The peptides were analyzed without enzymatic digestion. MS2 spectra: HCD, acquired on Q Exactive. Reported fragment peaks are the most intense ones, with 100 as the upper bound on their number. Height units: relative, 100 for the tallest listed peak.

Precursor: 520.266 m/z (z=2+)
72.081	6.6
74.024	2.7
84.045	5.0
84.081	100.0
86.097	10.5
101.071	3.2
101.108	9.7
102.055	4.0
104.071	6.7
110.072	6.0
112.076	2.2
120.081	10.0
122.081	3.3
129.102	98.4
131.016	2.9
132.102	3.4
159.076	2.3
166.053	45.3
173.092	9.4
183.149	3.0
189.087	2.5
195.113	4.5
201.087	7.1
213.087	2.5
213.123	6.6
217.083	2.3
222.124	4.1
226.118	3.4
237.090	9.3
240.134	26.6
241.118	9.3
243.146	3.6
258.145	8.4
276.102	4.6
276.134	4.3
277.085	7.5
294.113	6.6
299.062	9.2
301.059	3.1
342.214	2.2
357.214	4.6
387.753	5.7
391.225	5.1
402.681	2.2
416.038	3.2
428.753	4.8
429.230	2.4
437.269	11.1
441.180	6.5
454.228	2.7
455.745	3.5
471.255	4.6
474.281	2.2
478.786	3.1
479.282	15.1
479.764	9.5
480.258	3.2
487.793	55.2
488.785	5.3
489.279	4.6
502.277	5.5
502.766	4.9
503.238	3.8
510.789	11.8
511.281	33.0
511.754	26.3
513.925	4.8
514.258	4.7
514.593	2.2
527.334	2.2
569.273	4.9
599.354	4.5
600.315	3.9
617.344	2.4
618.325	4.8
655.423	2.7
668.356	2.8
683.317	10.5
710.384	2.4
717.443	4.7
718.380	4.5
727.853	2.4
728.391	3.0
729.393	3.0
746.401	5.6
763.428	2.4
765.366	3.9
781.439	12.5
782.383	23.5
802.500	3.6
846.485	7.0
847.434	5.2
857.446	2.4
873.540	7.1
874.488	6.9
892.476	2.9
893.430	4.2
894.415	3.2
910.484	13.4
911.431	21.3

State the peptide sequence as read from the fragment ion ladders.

Precursor neutral mass is 1038.517 Da (m/z 520.266, charge state 2+).

Reading the y ions from the C-terminus, with water plus a proton (19.018) as the start:
y1 166.053: +147.035 = M(+15.99)
y2 294.113: +128.060 = Q
y3 441.180: +147.067 = F
y4 569.273: +128.093 = K
y5 683.317: +114.044 = N
y6 782.383: +99.066 = V
y7 911.431: +129.048 = E
Step from the last y ion to MH+: 128.09 = K

In the b series, reading runs from the N-terminus and begins at a proton (1.007):
b2 258.145: +257.138 = a gap that may be E + K, or R + T (this step gives no order)
b3 357.214: +99.069 = V
b4 471.255: +114.041 = N
b5 599.354: +128.099 = K
b7 874.488: +275.134 = a gap that may be F + Q, or K + M(+15.99) (this step gives no order)
Spacing between the final b ion and MH+ minus water: 147.03 = M(+15.99)

Matched to KEVNKFQM[Oxidation], 1038.517 Da calc.

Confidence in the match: 99%
Peak assignments:
imm. V	72.081
imm. E-H2O	84.045
imm. K-NH3	84.081
imm. Q	101.071
a1	101.108
imm. E	102.055
imm. F	120.081
y1	166.053
b2-H2O	240.134
b2-NH3	241.118
b2	258.145
y2-H2O	276.102
y2-NH3	277.085
y2	294.113
VNK internal	342.214
b3	357.214
b7-NH3 2+	429.230
y3	441.180
b4-NH3	454.228
b4	471.255
VNKF internal	489.279
p-NH3 2+	511.754
y4	569.273
b5	599.354
y5	683.317
b6-NH3	729.393
y6-NH3	765.366
y6	782.383
a7	846.485
y7-CH4SO	847.434
b7-NH3	857.446
b7	874.488
y7-H2O	893.430
y7-NH3	894.415
y7	911.431
Another precursor seems to contribute: KEIRKFAM[Oxidation]/2 at m/z 519.79, with y2 237.090, b4 527.334, b5 655.423, y5 668.356, y6 781.439, y7 910.484